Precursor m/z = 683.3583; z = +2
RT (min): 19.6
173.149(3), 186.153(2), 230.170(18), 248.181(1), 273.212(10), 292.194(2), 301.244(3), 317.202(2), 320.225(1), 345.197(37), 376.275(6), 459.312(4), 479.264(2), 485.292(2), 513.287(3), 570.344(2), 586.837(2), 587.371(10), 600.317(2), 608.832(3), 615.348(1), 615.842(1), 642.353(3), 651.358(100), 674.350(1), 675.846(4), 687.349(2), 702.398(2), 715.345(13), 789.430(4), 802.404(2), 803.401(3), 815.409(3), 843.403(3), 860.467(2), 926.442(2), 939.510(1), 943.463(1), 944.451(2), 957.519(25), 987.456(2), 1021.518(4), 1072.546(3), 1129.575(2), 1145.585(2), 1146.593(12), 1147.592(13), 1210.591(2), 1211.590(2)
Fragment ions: 376.275: y_1; 1021.518: y_7; 345.197: b_1; 513.287: b_3; 600.317: b_4; 715.345: b_5; 843.403: b_6; 459.312: y_2-CH4SO; 587.371: y_3-CH4SO; 702.398: y_4-CH4SO; 789.430: y_5-CH4SO; 860.467: y_6-CH4SO; 957.519: y_7-CH4SO; 926.442: b_7-CH4SO; 317.202: a_1; 485.292: a_3; 687.349: a_5; 815.409: a_6; 651.358: p-CH4SO 2+; 674.350: p-H2O 2+; 230.170: tag ion
Candidates:
  [TMT6plex]-DPASDQM[Oxidation]K[TMT6plex]: 0.99
Modified residues: a TMT 6/10/11-plex tag on the N-terminus, oxidation on M7 and a TMT 6/10/11-plex tag on K8 | Elemental formula: C51[13C]8H98N12[15N]2O20S | Precursor error: +0.6 ppm | Matched intensity: 74% | Backbone bonds with an ion: 6 of 7 | Precursor neutral mass: 1364.702 Da | Order taken from the database: P2-A3

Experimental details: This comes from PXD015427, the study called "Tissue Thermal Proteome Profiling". Species sampled: Rattus norvegicus. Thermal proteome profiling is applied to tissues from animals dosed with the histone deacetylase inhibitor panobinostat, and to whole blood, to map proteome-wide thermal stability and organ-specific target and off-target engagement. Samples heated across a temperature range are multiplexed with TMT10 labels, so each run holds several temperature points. Protein digestion was performed with trypsin. The mass spectrometer used was Q Exactive, with HCD as the fragmentation method.